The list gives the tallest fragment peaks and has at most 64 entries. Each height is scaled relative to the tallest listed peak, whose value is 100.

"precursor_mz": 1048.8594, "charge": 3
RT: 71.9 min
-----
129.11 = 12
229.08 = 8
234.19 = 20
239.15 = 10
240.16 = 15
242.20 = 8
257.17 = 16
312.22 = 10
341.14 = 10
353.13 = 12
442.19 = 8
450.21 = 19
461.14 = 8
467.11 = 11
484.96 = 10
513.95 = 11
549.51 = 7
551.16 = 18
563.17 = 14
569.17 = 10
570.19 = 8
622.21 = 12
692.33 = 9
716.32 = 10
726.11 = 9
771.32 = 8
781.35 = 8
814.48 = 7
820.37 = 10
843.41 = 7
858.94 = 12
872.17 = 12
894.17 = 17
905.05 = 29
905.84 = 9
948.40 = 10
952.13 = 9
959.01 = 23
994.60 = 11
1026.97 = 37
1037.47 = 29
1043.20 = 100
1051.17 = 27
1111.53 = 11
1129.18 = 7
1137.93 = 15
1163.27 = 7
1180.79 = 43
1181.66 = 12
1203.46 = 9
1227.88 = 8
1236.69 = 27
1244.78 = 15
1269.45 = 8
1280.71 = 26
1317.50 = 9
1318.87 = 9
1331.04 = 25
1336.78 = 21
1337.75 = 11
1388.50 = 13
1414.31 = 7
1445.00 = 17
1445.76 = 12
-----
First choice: QQLDTAQSTAAILQDENQQLKQELSESK
Confidence in the match: 99%
Modifications: none | Error: -0.6 ppm | Matched intensity: 37% | Bonds covered: 15 of 27 | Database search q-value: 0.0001 | From protein: General vesicular transport factor p115 (uso1.L, A0A1L8HV92) | Neutral mass: 3143.556 Da
Marked peaks: [(234.19, "y2+"), (450.21, "y4+"), (563.17, "y5+"), (692.33, "y6+"), (820.37, "y7+"), (948.40, "y8+"), (1317.50, "y11+"), (716.32, "y12++"), (959.01, "y16++"), (1051.17, "y18++"), (1180.79, "y21++"), (1244.78, "y22++"), (1331.04, "y24++"), (1388.50, "y25++"), (1445.00, "y26++"), (257.17, "b2+"), (1163.27, "b21++"), (239.15, "b2-H2O+"), (240.16, "b2-NH3+"), (353.13, "b3-NH3+"), (569.17, "b5-NH3+"), (229.08, "a2+"), (129.11, "y1-H2O+ or b2++")]

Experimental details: The origin of the sample is Xenopus laevis. Experimental condition: material: egg extract; extract: biotinylated H3.3 N-terminal tail peptide pull-down, streptavidin beads. Digestion of the proteins employed trypsin. Spectra were recorded on Orbitrap Fusion using HCD fragmentation. MS2 resolution: low (0.5 m/z tolerance).